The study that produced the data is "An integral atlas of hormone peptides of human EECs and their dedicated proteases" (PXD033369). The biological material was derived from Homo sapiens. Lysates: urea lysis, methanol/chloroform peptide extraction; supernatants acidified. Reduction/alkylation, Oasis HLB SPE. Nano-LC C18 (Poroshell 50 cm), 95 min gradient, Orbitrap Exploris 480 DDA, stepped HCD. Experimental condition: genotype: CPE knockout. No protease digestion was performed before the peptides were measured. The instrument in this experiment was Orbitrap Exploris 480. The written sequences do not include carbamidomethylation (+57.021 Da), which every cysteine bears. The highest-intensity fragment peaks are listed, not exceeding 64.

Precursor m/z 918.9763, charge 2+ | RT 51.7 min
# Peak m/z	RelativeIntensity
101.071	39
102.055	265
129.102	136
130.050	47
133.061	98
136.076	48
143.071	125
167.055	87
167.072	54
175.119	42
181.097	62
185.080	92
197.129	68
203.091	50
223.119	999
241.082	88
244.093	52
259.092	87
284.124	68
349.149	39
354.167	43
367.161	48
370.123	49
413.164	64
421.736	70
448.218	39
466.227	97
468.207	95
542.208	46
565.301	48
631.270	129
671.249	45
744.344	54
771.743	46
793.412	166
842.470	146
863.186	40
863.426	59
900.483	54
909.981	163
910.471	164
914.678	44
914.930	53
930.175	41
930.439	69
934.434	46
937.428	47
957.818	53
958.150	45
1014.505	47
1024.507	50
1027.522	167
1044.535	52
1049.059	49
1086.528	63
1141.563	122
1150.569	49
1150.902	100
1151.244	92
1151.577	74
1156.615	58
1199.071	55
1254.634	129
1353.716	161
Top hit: EGPTVVLNPHPSLGYKE
Match probability: 90%
Modifications: none
Chemical formula: C83H129N21O26
Theoretical neutral mass: 1835.9418 Da
Matched intensity: 29%
Bond coverage: 6 of 16
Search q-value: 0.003
Organism: Homo sapiens
Stretches of unproven order: E1-P3, T4-V5, P9-H10, P11-E17
Peak labels:
102.06 a1
130.05 y1-H2O
136.08 immonium Y
284.12 b3
367.16 b4-H2O
466.23 b5-H2O
565.30 b6-H2O
793.41 y7
909.98 p-H2O++
910.47 p-NH3++
1027.52 y9
1141.56 y10
1254.63 y11
1353.72 y12